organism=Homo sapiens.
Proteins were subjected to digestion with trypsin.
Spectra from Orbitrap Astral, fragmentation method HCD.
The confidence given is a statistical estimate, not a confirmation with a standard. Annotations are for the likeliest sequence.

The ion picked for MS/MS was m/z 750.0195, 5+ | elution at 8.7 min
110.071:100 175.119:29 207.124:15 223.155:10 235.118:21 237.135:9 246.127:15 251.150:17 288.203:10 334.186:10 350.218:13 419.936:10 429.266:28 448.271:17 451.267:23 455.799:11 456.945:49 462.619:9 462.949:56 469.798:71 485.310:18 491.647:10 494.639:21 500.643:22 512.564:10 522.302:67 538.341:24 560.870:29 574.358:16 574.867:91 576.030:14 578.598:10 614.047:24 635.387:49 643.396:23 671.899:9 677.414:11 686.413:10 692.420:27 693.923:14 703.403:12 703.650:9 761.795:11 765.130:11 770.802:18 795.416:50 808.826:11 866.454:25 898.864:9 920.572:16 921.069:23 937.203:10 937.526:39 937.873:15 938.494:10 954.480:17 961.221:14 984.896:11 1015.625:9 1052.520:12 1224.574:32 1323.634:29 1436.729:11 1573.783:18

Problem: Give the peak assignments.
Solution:
110.071,Imm-H
175.119,y1
207.124,int PH-CO
223.155,int IH-CO
235.118,int PH
237.135,int HV
251.150,int IH
288.203,y2
334.186,int PHV
350.218,int VHL
429.266,b6+++
451.267,y3
462.949,b7+++
469.798,b3++
500.643,b8+++
522.302,y4
538.341,b9+++
574.867,b5++
576.030,b10+++
614.047,b11+++
635.387,y5
643.396,b6++
693.923,b7++
770.802,b15+++
795.416,y6
866.454,y7
898.864,b19+++
920.572,b11++
921.069,b11++ M+1
937.203,b20+++
1052.520,y9
1224.574,y11
1323.634,y12
1436.729,y13
1573.783,y14

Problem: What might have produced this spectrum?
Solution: (tmtpro)-SNK(tmtpro)PIHTIILNPHVHLVGDDAAC(cam)IAYIR
Confidence in the match: 99%
Competing matches: none

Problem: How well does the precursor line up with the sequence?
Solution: Expected m/z 750.0222; deviation -3.6 ppm.

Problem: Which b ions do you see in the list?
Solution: b3, b5, b6, b7, b8, b9, b10, b11, b15, b19 and b20.

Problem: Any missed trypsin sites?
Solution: None were missed.